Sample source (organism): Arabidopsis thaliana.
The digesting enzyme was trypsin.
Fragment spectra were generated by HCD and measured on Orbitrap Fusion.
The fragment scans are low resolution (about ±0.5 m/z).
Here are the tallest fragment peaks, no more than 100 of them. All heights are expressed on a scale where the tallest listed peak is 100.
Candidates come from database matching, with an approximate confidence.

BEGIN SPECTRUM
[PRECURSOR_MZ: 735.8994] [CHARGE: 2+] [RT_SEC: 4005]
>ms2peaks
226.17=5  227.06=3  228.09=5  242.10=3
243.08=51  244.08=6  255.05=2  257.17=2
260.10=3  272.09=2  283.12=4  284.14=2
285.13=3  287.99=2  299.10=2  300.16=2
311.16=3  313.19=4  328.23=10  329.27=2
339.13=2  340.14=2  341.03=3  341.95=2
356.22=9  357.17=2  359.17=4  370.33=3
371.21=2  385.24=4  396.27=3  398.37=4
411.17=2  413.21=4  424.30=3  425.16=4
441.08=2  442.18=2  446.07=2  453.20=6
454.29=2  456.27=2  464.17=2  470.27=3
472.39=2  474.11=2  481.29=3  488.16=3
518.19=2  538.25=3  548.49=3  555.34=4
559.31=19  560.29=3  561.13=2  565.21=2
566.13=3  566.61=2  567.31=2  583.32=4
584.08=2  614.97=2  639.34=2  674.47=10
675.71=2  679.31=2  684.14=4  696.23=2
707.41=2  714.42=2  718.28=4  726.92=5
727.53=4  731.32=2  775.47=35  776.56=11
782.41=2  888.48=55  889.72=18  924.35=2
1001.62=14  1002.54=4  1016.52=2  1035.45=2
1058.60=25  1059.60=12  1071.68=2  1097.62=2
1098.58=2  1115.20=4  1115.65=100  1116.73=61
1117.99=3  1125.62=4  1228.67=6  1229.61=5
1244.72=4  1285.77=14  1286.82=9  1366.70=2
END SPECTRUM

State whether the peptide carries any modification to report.
No.

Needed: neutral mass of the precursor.
1469.784 Da; that is (m/z − 1.00728) times 2.

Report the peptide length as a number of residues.
Number of residues: 15.

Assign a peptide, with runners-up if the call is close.
NAGIGGIITDAEALR
Conf.: 99%

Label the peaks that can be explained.
y3: 359.17
y4: 488.16
y5: 559.31
y6: 674.47
y7: 775.47
y8: 888.48
y9: 1001.62
y10: 1058.60
y11: 1115.65
y12: 1228.67
y12^2: 614.97
y13: 1285.77
b3: 243.08
b4: 356.22
b5: 413.21
b7: 583.32
y11-NH3: 1098.58
b3-NH3: 226.17
b4-NH3: 339.13
b5-NH3: 396.27
b6-NH3: 453.20
a4: 328.23
a5: 385.24
a6: 442.18
a7: 555.34
p-H2O^2: 726.92
b4 13C: 357.17
b6-NH3 13C: 454.29
y5 13C: 560.29
y7 13C: 776.56
y9 13C: 1002.54
y10 13C: 1059.60
y11 13C: 1116.73
y12 13C: 1229.61
y13 13C: 1286.82

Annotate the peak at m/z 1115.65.
The peak at m/z 1115.65 comes from y11, that is, the last 11 residues (GGIITDAEALR), charge 1+.

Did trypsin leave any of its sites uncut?
It has none.